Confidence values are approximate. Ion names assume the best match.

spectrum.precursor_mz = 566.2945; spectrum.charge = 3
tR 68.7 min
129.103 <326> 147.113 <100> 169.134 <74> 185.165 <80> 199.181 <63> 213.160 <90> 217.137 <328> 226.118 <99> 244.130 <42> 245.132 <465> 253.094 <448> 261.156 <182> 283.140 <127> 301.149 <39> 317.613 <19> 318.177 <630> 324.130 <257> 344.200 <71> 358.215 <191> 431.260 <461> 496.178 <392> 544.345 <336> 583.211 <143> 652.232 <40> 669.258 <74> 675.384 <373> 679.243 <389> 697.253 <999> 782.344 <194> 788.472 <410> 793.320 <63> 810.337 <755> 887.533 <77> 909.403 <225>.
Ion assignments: 147.113 -> y1 +K, 261.156 -> y2 +N, 318.177 -> y3 +G, 431.260 -> y4 +I, 544.345 -> y5 +L, 675.384 -> y6 +M, 788.472 -> y7 +I, 887.533 -> y8 +V, 253.094 -> b2 +DH, 324.130 -> b3 +A, 496.178 -> b4 +D(+57.02), 583.211 -> b5 +S, 697.253 -> b6 +N, 810.337 -> b7 +I, 909.403 -> b8 +V, 129.103 -> y1-18, 244.130 -> y2-17, 301.149 -> y3-17, 679.243 -> b6-18, 669.258 -> a6, 782.344 -> a7, 185.165 -> internal IV-28, 213.160 -> internal IV, 217.137 -> internal IM-28, 245.132 -> internal IM, 344.200 -> internal VIM, 358.215 -> internal IML
Possible identities:
1. DHAD(+57.02)SNIVIMLIGNK (strong, 90%)
Monoisotopic mass: 1695.8614 Da; Precursor error: +0.2 ppm; Share of listed intensity explained: 94%

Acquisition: Species: Arabidopsis thaliana. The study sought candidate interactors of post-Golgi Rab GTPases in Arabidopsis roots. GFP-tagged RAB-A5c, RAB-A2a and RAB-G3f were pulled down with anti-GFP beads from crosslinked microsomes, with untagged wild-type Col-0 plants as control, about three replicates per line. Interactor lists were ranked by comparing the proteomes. Sample conditions: strain: Col-0; material: roots; treatment: naphthyl acetic acid; dose: 5 µM; time: 3 days after treatment (17 days growth); medium: 0.3x Murashige and Skoog, 1% sucrose, liquid; extract: anti-GFP co-immunoprecipitation of crosslinked microsomes. Proteolytic enzyme: trypsin. The spectra were recorded on Q Exactive.